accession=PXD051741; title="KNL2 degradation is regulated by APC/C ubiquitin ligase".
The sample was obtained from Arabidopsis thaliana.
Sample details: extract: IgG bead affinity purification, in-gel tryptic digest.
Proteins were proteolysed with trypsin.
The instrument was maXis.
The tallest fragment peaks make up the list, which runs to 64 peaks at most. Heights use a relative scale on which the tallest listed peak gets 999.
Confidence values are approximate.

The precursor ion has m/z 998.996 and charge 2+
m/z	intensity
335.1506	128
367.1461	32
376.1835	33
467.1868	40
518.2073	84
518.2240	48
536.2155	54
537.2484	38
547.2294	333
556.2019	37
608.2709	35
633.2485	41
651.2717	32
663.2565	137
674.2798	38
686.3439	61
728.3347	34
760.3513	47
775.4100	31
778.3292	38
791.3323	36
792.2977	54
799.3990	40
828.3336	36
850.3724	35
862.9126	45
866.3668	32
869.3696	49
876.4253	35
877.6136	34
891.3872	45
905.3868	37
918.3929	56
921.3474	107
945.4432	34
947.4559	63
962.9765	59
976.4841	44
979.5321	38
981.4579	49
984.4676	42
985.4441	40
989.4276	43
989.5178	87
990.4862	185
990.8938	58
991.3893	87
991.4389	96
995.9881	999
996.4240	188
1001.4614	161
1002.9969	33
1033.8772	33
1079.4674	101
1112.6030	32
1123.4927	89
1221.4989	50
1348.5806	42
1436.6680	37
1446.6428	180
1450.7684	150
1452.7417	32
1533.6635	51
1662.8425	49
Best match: IGRPTDNGQIGIIDPDC[Carbamidomethyl]R
Conf.: 60%
Measured neutral mass: 1995.977 Da
Marked peaks:
335.1506,y2+
547.2294,y4+
728.3347,y13-NH3++
945.4432,y8+
990.4862,precursor-NH3++
1450.7684,b14+
1662.8425,b16+